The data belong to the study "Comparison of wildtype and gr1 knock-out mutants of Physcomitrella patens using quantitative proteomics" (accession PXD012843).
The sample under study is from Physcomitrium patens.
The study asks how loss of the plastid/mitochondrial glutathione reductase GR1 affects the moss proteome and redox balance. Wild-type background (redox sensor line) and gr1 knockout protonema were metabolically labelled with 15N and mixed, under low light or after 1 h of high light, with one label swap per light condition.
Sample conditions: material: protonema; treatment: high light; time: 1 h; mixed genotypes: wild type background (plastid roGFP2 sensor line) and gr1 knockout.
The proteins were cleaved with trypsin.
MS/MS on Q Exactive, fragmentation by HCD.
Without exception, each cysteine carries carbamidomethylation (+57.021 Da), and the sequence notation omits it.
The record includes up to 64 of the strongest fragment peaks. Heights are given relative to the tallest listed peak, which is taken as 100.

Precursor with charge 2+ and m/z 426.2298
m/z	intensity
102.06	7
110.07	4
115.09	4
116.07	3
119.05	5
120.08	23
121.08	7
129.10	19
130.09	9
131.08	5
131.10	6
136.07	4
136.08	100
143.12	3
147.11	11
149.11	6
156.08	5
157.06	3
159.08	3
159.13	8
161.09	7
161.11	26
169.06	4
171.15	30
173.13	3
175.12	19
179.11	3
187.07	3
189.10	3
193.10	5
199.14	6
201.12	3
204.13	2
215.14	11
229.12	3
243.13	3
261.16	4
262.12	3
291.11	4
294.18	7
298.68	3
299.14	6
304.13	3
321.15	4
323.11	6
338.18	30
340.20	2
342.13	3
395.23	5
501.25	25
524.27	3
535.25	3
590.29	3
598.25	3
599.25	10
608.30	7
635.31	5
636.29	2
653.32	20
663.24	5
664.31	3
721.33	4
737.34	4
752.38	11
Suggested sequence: VVEETFK (99%)
PTMs: none | Monoisotopic mass: 850.4436 Da | Mass error: +1.7 ppm | Matched intensity: 28% | Backbone bonds with an ion: 6 of 6 | Taxon: Physcomitrium patens | Observed mass: 850.445 Da
Peak assignments:
102.06	imm E
120.08	imm F
129.10	y1-H2O+
130.09	y1-NH3+
147.11	y1+
171.15	a2+
199.14	b2+
294.18	y2+
395.23	y3+
524.27	y4+
635.31	y5-H2O+
636.29	y5-NH3+
653.32	y5+
752.38	y6+